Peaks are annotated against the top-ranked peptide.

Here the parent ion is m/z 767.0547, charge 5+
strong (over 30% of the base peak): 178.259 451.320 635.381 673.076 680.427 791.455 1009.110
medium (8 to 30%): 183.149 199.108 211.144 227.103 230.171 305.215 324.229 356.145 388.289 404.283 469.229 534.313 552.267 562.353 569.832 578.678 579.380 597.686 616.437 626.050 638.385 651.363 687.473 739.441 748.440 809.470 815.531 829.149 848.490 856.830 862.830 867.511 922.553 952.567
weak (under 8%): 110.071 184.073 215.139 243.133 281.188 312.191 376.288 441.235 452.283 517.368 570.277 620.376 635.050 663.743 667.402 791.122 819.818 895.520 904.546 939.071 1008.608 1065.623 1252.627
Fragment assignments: 451.320 y1 +K(tmtpro), 579.380 y2 +Q, 680.427 y3 +T, 809.470 y4 +E, 922.553 y5 +L, 404.283 b1 +(tmtpro)-V, 517.368 b2 +L, 616.437 b3 +V, 687.473 b4 +A, 815.531 b5 +Q, 534.313 b7^2+ +HD, 569.832 b8^2+ +A, 651.363 b9^2+ +Y, 867.511 b10^2+ +K(tmtpro), 578.678 b10^3+, 597.686 b11^3+ +G, 952.567 b12^2+ +L, 635.381 b12^3+, 1009.110 b13^2+ +L, 673.076 b13^3+, 748.440 b15^3+ +PE, 791.455 b16^3+ +E, 829.149 b17^3+ +L, 862.830 b18^3+ +T, 562.353 y2-17, 904.546 y5-18, 376.288 a1, 183.149 int. LP-28, 199.108 int. TP, 211.144 int. LP, 215.139 int. LT, 227.103 int. PE, 243.133 int. EL, 312.191 int. LTP, 324.229 int. LLP, 356.145 int. PEE, 441.235 int. ELTP, 469.229 int. LPEE, 570.277 int. PEELT, 667.402 int. PLILET, 110.071 imm(H), 305.215 cleaved tag
Leading candidate: (tmtpro)-VLVAQHDAYK(tmtpro)GLLPEELTPLILETQK(tmtpro)
Probability correct: 0.99
Mass error: -0.2 ppm | Share of listed intensity explained: 79% | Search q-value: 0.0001 | Protein match: Electron transfer flavoprotein subunit alpha, mitochondrial (Etfa, Q99LC5) | Taxon: Mus musculus | Measured neutral mass: 3830.237 Da | Order not shown by the fragments: H6-D7, P14-E15, P19-I21

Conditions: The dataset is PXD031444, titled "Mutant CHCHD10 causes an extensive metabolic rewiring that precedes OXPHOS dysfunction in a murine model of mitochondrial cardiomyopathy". Sample: Mus musculus. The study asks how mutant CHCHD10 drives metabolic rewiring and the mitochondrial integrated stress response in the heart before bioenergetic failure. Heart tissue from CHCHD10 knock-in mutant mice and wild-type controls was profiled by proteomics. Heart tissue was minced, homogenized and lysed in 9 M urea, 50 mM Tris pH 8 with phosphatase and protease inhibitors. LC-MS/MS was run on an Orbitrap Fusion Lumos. Conditions of this sample: material: heart. The digest was prepared with trypsin. These are HCD spectra acquired on Orbitrap Fusion Lumos.